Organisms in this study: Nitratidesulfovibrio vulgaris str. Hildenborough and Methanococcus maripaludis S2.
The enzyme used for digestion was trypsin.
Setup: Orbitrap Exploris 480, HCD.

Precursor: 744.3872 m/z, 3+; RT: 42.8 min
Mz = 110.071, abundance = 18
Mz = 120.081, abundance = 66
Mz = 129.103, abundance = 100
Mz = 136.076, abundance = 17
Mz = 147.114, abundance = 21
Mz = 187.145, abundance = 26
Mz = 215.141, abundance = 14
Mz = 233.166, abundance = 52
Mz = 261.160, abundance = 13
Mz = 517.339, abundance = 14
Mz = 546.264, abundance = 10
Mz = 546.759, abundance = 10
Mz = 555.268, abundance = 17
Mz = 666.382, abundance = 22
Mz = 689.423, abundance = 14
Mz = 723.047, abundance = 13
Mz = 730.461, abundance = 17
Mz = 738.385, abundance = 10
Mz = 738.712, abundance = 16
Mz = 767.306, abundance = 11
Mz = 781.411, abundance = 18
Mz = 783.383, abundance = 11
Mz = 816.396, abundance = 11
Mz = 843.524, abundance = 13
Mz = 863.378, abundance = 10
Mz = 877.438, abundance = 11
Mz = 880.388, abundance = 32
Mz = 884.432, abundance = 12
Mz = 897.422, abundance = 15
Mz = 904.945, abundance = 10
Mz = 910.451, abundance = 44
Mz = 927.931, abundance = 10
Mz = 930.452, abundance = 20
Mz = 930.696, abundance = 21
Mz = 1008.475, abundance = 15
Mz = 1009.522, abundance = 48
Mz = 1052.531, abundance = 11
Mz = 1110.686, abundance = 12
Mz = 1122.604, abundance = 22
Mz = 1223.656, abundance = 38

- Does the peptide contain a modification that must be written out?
  Yes, it bears oxidation on M3.

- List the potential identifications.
  #1 KDM(ox)FDNLKTLVEDYGSLVK | firm

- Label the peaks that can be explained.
  120.081 is immonium F, 129.103 is y1-H2O, 136.076 is immonium Y, 147.114 is y1, 215.141 is y4-NH3^2, 546.264 is b9-H2O^2, 546.759 is b9-NH3^2, 555.268 is b9^2, 666.382 is y6, 723.047 is precursor-CH4SO^3, 738.385 is precursor-H2O^3, 738.712 is precursor-NH3^3, 767.306 is b6, 781.411 is y7, 783.383 is b13^2, 816.396 is b7-CH4SO, 880.388 is b7, 884.432 is b15-H2O^2, 910.451 is y8, 927.931 is b16-H2O^2, 1008.475 is b8, 1009.522 is y9, 1122.604 is y10, 1223.656 is y11